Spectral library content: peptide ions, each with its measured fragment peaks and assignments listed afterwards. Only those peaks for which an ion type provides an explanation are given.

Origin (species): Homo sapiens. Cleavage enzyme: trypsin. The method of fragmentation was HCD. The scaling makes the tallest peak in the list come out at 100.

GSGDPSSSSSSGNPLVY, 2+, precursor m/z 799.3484
136.08 12 imm. Y
145.06 5 b2
182.08 17 y1
184.07 5 b3-H2O
281.15 24 y2
310.21 7 int(PLV)
317.11 17 b4
491.29 9 y4
501.19 6 b6
588.23 7 b7
675.26 5 b8
993.38 6 b12
1089.40 17 b13-H2O
1090.39 19 b13-NH3
1107.42 100 b13
1300.52 4 b15-NH3
1317.56 12 b15
Confidence: 0.99

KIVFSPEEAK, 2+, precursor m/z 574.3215
101.11 4 a1
102.06 4 imm. E
120.08 4 imm. F
129.10 100 y1-H2O
130.09 7 y1-NH3
147.11 12 y1
185.09 2 int(SP)
185.16 3 int(IV-CO)
199.11 2 int(PE-CO)
200.14 4 y2-H2O
201.12 5 y2-NH3
213.16 2 int(IV)
214.19 5 a2
218.15 13 y2
224.18 4 b2-H2O
225.16 5 b2-NH3
227.10 3 int(PE)
242.19 6 b2
313.26 3 a3
323.24 4 b3-H2O
324.23 2 b3-NH3
329.18 4 y3-H2O
341.25 6 b3
347.19 6 y3
356.15 8 int(PEE)
427.18 5 int(PEEA)
443.18 3 int(SPEE)
460.33 2 a4
488.32 2 b4
555.27 2 y5-H2O
565.31 4 precursor-H2O++
565.81 6 precursor-NH3++
642.31 2 y6-H2O
660.32 16 y6
789.37 2 y7-H2O
807.39 30 y7
888.44 2 y8-H2O
906.45 59 y8
930.50 5 b8
1001.52 2 b9
1019.54 22 y9
Confidence: 0.99

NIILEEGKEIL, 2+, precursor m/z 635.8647
102.06 4 imm. E
132.10 11 y1
186.12 7 int(GK)
200.14 100 a2
215.14 5 int(LE-CO)
227.18 8 y2-H2O
228.13 63 b2
243.13 7 int(LE)
245.19 3 y2
297.15 4 int(EGK-H2O)
313.22 2 a3
315.17 7 int(EGK)
316.11 1 int(EEG)
323.21 2 b3-H2O
324.19 2 b3-NH3
341.22 26 b3
356.22 3 y3-H2O
371.23 1 int(KEI)
372.18 3 int(LEE)
428.25 4 int(GKEI)
429.20 2 int(LEEG)
444.21 6 int(EEGK)
454.30 3 b4
485.26 3 int(ILEE)
502.32 3 y4
559.35 6 y5
583.35 2 b5
670.38 7 y6-H2O
688.39 6 y6
769.41 2 b7
799.42 29 y7-H2O
817.43 8 y7
897.51 3 b8
912.50 12 y8-H2O
930.51 13 y8
1008.54 5 b9-H2O
1025.60 2 y9-H2O
1026.55 22 b9
1043.60 12 y9
1139.63 3 b10
Confidence: 0.99

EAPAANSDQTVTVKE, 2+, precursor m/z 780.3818
101.07 11 imm. Q
102.06 3 a1
141.10 18 int(AP-CO)
169.10 32 int(AP)
173.09 13 a2
183.08 7 b2-H2O
201.09 12 b2
228.17 6 int(VK)
240.13 22 int(APA)
258.14 3 y2-H2O
259.13 4 y2-NH3
276.16 53 y2
280.13 18 b3-H2O
298.14 5 b3
351.17 18 b4-H2O
354.18 11 int(PAAN)
369.18 5 b4
375.22 10 y3
422.20 4 b5-H2O
440.21 5 b5
441.21 3 int(PAANS)
476.27 33 y4
556.23 9 int(PAANSD)
575.34 6 y5
671.33 11 y13-H2O++
671.83 13 y13-NH3++
676.39 7 y6
680.34 100 y13++
715.85 3 y14++
771.38 3 precursor-H2O++
804.44 7 y7
919.47 8 y8
1006.51 16 y9
1102.53 3 y10-H2O
1120.55 27 y10
1174.55 3 y11-NH3
1191.58 34 y11
1359.68 11 y13
Confidence: 0.99

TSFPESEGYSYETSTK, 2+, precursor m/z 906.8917
102.06 3 imm. E
120.08 91 imm. F
129.10 9 y1-H2O
136.08 5 imm. Y
147.11 6 y1
161.09 6 a2
171.08 11 b2-H2O
189.09 13 b2
199.11 22 int(PE-CO)
217.13 3 int(FP-CO)
227.10 34 int(PE)
245.13 5 int(FP)
248.16 6 y2
296.12 5 int(PES-H2O)
314.13 16 int(PES)
318.14 27 b3-H2O
335.19 8 y3
336.16 3 b3
436.24 14 y4
565.28 10 y5
663.26 4 int(PESEGY)
728.34 8 y6
730.31 25 y13-H2O++
739.32 100 y13++
803.84 7 y14-H2O++
812.85 34 y14++
815.37 25 y7
978.43 9 y8
1035.46 40 y9
1164.51 18 y10
1251.54 46 y11
1362.56 4 y12-H2O
1380.57 17 y12
1477.63 59 y13
Confidence: 0.99

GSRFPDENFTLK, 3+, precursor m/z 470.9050
102.06 36 imm. E
112.09 5 imm. R-NH3
117.07 12 a2
120.08 100 imm. F
129.10 54 y1-H2O
130.09 37 y1-NH3
145.06 8 b2
147.11 73 y1
185.09 5 int(PD-CO)
187.14 15 int(TL-CO)
213.09 32 int(PD)
215.14 7 int(TL)
221.13 5 int(FT-CO)
226.08 6 int(EN-H2O)
231.11 7 int(FT-H2O)
234.12 7 int(NF-CO)
242.19 6 y2-H2O
244.09 10 int(EN)
249.12 5 int(FT)
254.66 5 y4++
260.20 54 y2
262.12 9 int(NF)
273.14 21 b5++
301.16 68 b3
321.65 12 b6-H2O++
330.66 12 b6++
342.13 6 int(PDE)
345.15 14 int(NFT-H2O)
361.24 35 y3
363.17 9 int(NFT)
386.17 5 b7-H2O++
391.21 8 int(SRF)
395.18 5 b7++
420.23 35 a4
448.23 81 b4
482.24 5 y8++
490.30 6 y4-H2O
508.31 38 y4
516.25 10 int(RFPD)
605.33 11 y5-NH3
622.35 40 y5
625.31 5 y10-NH3++
633.83 10 y10++
660.31 66 b6
668.83 5 y11-NH3++
677.35 5 y11++
733.39 15 y6-H2O
734.38 14 y6-NH3
751.40 24 y6
761.35 6 a7
771.34 5 b7-H2O
789.35 20 b7
849.40 9 y7-NH3
866.43 16 y7
903.40 15 b8
Confidence: 0.99